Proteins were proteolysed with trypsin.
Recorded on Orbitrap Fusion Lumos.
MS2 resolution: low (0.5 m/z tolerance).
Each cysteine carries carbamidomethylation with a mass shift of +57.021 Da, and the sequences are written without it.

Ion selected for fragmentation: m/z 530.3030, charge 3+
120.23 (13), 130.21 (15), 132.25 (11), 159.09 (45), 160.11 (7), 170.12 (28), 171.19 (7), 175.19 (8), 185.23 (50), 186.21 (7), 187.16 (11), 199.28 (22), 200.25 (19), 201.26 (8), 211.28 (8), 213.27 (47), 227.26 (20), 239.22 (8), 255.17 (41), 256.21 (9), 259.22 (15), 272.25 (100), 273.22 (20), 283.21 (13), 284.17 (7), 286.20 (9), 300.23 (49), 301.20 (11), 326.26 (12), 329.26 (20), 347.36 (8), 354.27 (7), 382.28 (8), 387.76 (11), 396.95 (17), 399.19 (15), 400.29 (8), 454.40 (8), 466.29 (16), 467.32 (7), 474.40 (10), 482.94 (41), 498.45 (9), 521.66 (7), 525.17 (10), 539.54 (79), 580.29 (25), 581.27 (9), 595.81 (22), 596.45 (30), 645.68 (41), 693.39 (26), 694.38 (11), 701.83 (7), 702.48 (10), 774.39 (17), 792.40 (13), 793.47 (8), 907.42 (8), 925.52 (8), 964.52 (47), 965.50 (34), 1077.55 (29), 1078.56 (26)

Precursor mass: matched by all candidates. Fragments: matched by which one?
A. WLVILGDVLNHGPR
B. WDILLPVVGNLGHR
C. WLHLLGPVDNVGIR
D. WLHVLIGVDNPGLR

WLVILGDVLNHGPR (A). Totals of matched b and y ions: 20 for A, 5 for B, 4 for C and 4 for D.

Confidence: 0.99
Assigned peaks:
- immonium W, 159.09
- y1, 175.19
- y2-NH3, 255.17
- y2, 272.25
- b2, 300.23
- y3, 329.26
- y6++, 347.36
- y7++, 396.95
- b3 or b7++, 399.19
- y8++, 454.40
- y4, 466.29
- y9++, 482.94
- y10++, 539.54
- y5, 580.29
- y5 13C, 581.27
- y11++, 595.81
- y12++, 645.68
- y6, 693.39
- y6 13C, 694.38
- y13++, 701.83
- y7, 792.40
- y7 13C, 793.47
- y8, 907.42
- y9, 964.52
- y9 13C, 965.50
- y10, 1077.55